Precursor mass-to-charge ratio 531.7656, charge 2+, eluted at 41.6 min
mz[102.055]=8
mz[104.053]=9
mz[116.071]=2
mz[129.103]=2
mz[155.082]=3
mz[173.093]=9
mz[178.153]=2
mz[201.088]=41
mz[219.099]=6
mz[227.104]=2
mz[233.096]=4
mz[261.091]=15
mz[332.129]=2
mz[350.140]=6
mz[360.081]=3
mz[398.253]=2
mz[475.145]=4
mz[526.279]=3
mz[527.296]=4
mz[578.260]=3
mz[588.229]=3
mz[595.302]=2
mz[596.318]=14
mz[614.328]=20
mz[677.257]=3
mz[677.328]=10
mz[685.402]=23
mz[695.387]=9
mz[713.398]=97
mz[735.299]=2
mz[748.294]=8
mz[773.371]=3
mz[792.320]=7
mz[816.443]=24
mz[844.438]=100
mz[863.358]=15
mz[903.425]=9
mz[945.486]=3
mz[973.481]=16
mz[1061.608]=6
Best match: RLQESVMEA (99%)
PTMs: none; Calculated monoisotopic mass: 1061.5175 Da; Precursor mass error: -0.8 ppm; Share of listed intensity explained: 80%; Bond coverage: 6 of 8; From protein: Double-strand-break repair protein rad21 homolog (RAD21, O60216); Residues: 450-458; Precursor neutral mass: 1061.517 Da; Stretches of unproven order: R1-Q3
Fragment annotation: y2 219.099, y3 350.140, b3 398.253, b4 527.296, b5 614.328, b6 713.398, b7 844.438, b8 973.481, y2-H2O 201.088, y3-H2O 332.129, b5-H2O 596.318, b6-H2O 695.387, a6 685.402, a7 816.443, a8 945.486, internal-ME-CO 233.096, internal-ME 261.091, E immonium 102.055, M immonium 104.053

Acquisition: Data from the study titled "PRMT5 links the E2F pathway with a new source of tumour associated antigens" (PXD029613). Sampled organism(s): Homo sapiens. Immunopeptidomics of HLA class I peptides from HCT116 colon cancer cells treated with the PRMT5 inhibitor T1-44 or DMSO vehicle. The aim is to find retained-intron-derived peptides presented on MHC class I after PRMT5 inhibition. Conditions of this sample: strain: HCT116; material: colon cancer cells. Enzyme: none (no digestion step). Mass spectrometer: Orbitrap Fusion Lumos.